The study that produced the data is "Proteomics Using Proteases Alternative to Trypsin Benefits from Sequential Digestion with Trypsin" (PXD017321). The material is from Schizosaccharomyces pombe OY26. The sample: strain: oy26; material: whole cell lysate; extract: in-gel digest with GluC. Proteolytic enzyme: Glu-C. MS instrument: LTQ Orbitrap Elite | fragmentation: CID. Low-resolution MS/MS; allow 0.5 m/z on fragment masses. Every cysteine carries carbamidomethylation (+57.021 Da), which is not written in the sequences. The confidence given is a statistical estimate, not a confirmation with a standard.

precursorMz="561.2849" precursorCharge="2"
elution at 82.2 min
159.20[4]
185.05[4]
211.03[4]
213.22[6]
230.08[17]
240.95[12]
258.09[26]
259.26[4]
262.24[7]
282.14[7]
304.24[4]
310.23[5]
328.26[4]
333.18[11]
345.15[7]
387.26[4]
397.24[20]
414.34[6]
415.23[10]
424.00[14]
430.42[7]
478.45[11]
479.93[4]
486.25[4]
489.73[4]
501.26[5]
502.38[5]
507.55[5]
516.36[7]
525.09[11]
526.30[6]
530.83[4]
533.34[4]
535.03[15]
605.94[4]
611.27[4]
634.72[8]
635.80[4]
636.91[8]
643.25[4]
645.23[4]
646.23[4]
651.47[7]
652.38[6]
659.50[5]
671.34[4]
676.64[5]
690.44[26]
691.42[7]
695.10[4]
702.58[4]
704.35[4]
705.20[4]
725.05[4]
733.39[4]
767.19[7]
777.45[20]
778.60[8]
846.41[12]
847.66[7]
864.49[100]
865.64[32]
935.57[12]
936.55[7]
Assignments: 262.24 (y2); 333.18 (y3); 690.44 (y6); 777.45 (y7); 864.49 (y8); 935.57 (y9); 258.09 (b2); 345.15 (b3); 846.41 (y8-H2O); 424.00 (y8-H2O(2+)); 415.23 (b4-NH3); 230.08 (a2); 691.42 (y6+i); 778.60 (y7+i); 865.64 (y8+i); 936.55 (y9+i)
Possible peptides:
#1 WASSFPLADK, probability 0.99
Molecular formula: C53H76N12O15
Calculated monoisotopic mass: 1120.5553 Da
Precursor error: -0.1 ppm
Backbone bonds with an ion: 6 of 9
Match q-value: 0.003
Protein's organism: Schizosaccharomyces pombe
Peptide ends: one end was not made by the enzyme